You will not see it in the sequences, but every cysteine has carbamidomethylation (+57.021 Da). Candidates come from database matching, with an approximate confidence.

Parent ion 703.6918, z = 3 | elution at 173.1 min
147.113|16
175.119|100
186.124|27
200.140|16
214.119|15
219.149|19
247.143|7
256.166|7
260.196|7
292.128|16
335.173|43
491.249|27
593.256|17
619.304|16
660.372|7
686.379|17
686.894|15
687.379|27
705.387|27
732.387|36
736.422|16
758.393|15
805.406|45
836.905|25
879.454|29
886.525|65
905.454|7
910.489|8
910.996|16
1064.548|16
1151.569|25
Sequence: VFAENGINISGQFLQTNEK (90%)
Mods: none; Monoisotopic mass: 2108.0538 Da; Bond coverage: 8 of 18; From protein: D-3-phosphoglycerate dehydrogenase (serA, Q88CM5); Residues: 358-376; Taxon: Pseudomonas putida; Observed mass: 2108.054 Da
Peak annotations:
- y1 +K, 147.11
- y4 +TNE, 491.25
- y5 +Q, 619.30
- y6 +L, 732.39
- y7 +F, 879.45
- y9 +GQ, 1064.55
- y10 +S, 1151.57
- b2 +VF, 247.14
- a2, 219.15

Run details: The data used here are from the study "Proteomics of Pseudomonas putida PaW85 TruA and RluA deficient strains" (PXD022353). The origin of the sample is Pseudomonas putida KT2440. Conditions of this sample: strain: PaW85 (KT2440 isogenic); material: whole cells; genotype: wild type; medium: M9 glucose + casamino acids; time: mid-log phase. Protease: trypsin. Instrument = LTQ Orbitrap XL.